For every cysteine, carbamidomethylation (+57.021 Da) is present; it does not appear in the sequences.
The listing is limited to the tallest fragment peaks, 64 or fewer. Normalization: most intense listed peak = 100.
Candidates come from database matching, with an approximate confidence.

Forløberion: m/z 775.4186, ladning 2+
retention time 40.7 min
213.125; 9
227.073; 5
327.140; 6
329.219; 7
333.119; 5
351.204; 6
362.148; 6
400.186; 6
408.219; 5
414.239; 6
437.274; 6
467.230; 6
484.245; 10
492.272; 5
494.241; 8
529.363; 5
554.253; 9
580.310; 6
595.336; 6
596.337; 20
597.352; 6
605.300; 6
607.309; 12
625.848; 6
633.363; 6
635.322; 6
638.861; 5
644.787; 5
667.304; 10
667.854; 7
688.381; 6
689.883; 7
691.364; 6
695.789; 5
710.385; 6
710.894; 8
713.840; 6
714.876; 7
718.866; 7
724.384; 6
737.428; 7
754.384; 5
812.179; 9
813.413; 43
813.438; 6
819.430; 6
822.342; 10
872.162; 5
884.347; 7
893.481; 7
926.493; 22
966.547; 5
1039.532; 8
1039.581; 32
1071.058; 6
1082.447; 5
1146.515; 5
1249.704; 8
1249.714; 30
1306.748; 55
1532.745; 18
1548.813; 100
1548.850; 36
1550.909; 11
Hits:
* NEGPILISEIAEHK | 0.90
Error: +5.1 ppm
Cleavages seen: 6 of 13
Observed mass: 1548.823 Da
Interpreted peaks:
213.125; 9 n/a
227.073; 5 n/a
327.140; 6 n/a
329.219; 7 n/a
333.119; 5 n/a
351.204; 6 n/a
362.148; 6 n/a
400.186; 6 n/a
408.219; 5 n/a
414.239; 6 n/a
437.274; 6 n/a
467.230; 6 y4-NH3
484.245; 10 y4
492.272; 5 n/a
494.241; 8 n/a
529.363; 5 n/a
554.253; 9 n/a
580.310; 6 y5-NH3
595.336; 6 n/a
596.337; 20 n/a
597.352; 6 n/a
605.300; 6 n/a
607.309; 12 b6-NH3
625.848; 6 n/a
633.363; 6 n/a
635.322; 6 n/a
638.861; 5 n/a
644.787; 5 n/a
667.304; 10 n/a
667.854; 7 n/a
688.381; 6 n/a
689.883; 7 n/a
691.364; 6 n/a
695.789; 5 n/a
710.385; 6 n/a
710.894; 8 n/a
713.840; 6 n/a
714.876; 7 n/a
718.866; 7 n/a
724.384; 6 n/a
737.428; 7 b7
754.384; 5 n/a
812.179; 9 n/a
813.413; 43 y7
813.438; 6 n/a
819.430; 6 n/a
822.342; 10 n/a
872.162; 5 n/a
884.347; 7 n/a
893.481; 7 n/a
926.493; 22 y8
966.547; 5 n/a
1039.532; 8 n/a
1039.581; 32 y9
1071.058; 6 n/a
1082.447; 5 n/a
1146.515; 5 n/a
1249.704; 8 n/a
1249.714; 30 y11
1306.748; 55 y12
1532.745; 18 n/a
1548.813; 100 n/a
1548.850; 36 n/a
1550.909; 11 n/a

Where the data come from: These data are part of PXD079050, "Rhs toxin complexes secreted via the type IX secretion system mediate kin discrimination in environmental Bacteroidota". The sample was sourced from Chryseobacterium nematophagum. Recorded for this sample: material: culture supernatant (secreted proteins); time: overnight culture; extract: TCA precipitation. Peptides were produced with trypsin as the protease. Mass spectrometer used: timsTOF HT.